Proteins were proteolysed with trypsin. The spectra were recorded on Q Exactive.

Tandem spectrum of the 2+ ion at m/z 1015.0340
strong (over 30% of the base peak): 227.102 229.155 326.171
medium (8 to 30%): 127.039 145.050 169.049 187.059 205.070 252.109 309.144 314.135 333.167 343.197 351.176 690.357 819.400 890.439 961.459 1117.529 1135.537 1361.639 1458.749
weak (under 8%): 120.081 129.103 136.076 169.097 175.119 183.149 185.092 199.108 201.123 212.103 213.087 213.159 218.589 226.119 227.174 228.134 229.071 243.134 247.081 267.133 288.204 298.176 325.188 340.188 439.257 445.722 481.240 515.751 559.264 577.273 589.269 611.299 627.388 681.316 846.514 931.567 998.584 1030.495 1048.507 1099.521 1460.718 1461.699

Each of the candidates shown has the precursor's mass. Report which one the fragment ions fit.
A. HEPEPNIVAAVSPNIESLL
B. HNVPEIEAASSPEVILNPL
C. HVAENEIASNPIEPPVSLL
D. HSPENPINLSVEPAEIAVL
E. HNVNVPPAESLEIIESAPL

B fits best. Matched ions (b and y): 0 for A, 13 for B, 0 for C, 0 for D and 3 for E.

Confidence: very high, 99%
Explained peaks:
- 185.092: SP internal
- 199.108: PE-CO internal
- 212.103: NP internal
- 213.159: VI internal
- 227.102: PE internal
- 227.174: IL internal
- 228.134: LN internal
- 229.155: y2
- 243.134: EI internal
- 252.109: b2
- 314.135: SPE internal
- 325.188: y3-H2O
- 326.171: y3-NH3
- 333.167: b3-H2O
- 340.188: PEI internal
- 343.197: y3
- 351.176: b3
- 439.257: y4-NH3
- 481.240: b9(2+)
- 515.751: b10-H2O(2+)
- 559.264: b5-H2O
- 577.273: b5
- 611.299: PEIEAA internal
- 681.316: b13(2+)
- 690.357: b6
- 819.400: b7
- 890.439: b8
- 1030.495: b10-H2O
- 1048.507: b10
- 1117.529: b11-H2O
- 1135.537: b11
- 1361.639: b13